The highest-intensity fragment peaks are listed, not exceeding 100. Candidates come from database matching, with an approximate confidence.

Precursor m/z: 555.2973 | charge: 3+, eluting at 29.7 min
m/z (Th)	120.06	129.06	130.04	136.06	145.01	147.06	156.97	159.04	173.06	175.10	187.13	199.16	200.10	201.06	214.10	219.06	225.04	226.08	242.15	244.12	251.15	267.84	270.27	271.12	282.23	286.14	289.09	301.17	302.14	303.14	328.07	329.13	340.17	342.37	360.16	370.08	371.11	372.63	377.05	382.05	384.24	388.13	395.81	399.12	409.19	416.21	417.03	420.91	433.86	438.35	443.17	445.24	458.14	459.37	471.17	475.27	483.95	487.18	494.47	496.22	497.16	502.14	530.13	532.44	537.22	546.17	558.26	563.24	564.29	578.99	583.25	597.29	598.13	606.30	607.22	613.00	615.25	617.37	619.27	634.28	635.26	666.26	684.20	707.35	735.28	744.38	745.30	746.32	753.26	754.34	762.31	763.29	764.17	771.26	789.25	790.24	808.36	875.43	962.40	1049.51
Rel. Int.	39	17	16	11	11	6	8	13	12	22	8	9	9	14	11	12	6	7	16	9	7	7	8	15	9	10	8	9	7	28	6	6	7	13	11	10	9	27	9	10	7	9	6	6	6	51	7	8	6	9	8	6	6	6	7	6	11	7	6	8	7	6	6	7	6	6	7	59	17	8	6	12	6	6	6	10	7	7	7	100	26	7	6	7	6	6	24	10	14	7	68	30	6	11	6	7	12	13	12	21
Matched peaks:
mz,ion
175.10,y1 +R
303.14,y2 +Q
416.21,y3 +L
563.24,y4 +F
282.23,y4 2+
634.28,y5 +A
762.31,y6 +Q
875.43,y7 +L
438.35,y7 2+
962.40,y8 +S
1049.51,y9 +S
145.01,b2 +GS
289.09,b4 +SG
388.13,b5 +V
445.24,b6 +G
502.14,b7 +G
615.25,b8 +I
789.25,b10 +SS
399.12,y3-NH3
744.38,y6-H2O
271.12,b4-H2O
370.08,b5-H2O
771.26,b10-H2O
360.16,a5
745.30,b16 2+ or y6-NH3
120.06,F immonium
417.03,y3 isotope
564.29,y4 isotope
635.26,y5 isotope
763.29,y6 isotope
Proposed sequence: GSSGVGGISSLQAFLQR (prob. 99%)
PTMs: none
Monoisotopic mass: 1662.8689 Da
Share of listed intensity explained: 52%
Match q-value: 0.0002
Taxon: Drosophila melanogaster
Measured neutral mass: 1662.870 Da
Order taken from the database: G1-S2, S3-G4

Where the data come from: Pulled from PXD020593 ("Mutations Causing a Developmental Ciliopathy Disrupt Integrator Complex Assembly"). The study's record names Drosophila melanogaster and Homo sapiens. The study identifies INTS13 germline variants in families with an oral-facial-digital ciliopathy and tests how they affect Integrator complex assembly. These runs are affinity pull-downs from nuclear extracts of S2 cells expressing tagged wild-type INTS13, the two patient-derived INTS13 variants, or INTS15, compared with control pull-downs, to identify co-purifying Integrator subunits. Conditions of this sample: strain: S2. Enzyme used for proteolysis: trypsin. The spectra were recorded on Orbitrap Fusion. Fragment masses are of low resolution, good to about 0.5 m/z.